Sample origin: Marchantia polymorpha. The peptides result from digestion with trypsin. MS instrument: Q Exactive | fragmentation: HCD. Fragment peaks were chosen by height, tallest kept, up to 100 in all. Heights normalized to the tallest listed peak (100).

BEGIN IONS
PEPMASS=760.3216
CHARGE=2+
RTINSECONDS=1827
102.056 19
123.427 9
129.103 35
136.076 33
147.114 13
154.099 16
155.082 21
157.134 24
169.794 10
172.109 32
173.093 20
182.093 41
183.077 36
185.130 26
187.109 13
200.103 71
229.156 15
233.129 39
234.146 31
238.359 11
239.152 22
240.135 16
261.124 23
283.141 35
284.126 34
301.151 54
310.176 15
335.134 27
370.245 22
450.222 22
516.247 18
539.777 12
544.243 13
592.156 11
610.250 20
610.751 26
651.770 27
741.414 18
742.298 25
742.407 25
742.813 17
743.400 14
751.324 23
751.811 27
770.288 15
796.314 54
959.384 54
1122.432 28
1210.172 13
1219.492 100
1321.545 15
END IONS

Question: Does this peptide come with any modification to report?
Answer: Yes, namely carbamidomethylation on C8.

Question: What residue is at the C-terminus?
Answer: That is lysine (K).

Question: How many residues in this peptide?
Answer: Number of residues: 13.

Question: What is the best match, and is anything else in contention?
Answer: QATPYYGC[+57.0215]ESESK
Confidence: 99%

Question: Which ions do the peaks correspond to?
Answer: 147.114 -> y1+ +K | 234.146 -> y2+ +S | 450.222 -> y4+ +SE | 796.314 -> y7+ +GC[+57.0215]E | 959.384 -> y8+ +Y | 1122.432 -> y9+ +Y | 1219.492 -> y10+ +P | 610.250 -> y10++ | 200.103 -> b2+ +QA | 301.151 -> b3+ +T | 129.103 -> y1-H2O+ | 651.770 -> y11-H2O++ | 182.093 -> b2-H2O+ | 183.077 -> b2-NH3+ | 283.141 -> b3-H2O+ | 284.126 -> b3-NH3+ | 544.243 -> b5-NH3+ | 172.109 -> a2+ | 751.324 -> p-H2O++ | 751.811 -> p-NH3++ | 155.082 -> int AT-H2O | 173.093 -> int AT | 233.129 -> int PY-CO | 261.124 -> int PY | 770.288 -> int PYYGC[+57.0215]E | 102.056 -> E immonium | 136.076 -> Y immonium | 610.751 -> y10++ 13C

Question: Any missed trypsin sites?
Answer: Count: 0.

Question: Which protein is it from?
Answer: Uncharacterized protein (AXG93_938s1040, A0A176VRJ9), residues 1548 to 1560; number of other genes with the same peptide: 1.